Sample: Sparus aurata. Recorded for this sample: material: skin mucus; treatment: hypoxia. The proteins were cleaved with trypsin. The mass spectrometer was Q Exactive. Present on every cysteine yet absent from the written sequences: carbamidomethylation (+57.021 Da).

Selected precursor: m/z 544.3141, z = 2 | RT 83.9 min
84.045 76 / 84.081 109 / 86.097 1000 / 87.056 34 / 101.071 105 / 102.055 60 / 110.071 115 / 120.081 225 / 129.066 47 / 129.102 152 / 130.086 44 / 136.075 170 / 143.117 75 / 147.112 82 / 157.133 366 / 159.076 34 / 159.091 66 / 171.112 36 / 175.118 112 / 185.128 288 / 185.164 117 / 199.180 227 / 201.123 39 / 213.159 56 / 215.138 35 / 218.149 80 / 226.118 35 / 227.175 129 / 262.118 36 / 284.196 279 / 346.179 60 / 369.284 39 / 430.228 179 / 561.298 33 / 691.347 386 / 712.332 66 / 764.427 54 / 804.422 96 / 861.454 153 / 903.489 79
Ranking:
#1 AIVLFNPDAK | 0.80
#2 LLGLPQYQR | 0.15
Different peptides fit this precursor.
Identified fragments, taking the likeliest candidate:
mz,ion
86.097,imm. L/I
157.133,a2
185.128,b2
284.196,b3
120.081,imm. F
430.228,y4
129.102,y1-18
185.164,IV-28 internal
84.081,imm. K-17
804.422,y7
147.112,y1
218.149,y2
903.489,y8
213.159,IV internal
130.086,y1-17
201.123,y2-17
262.118,FN internal
87.056,imm. N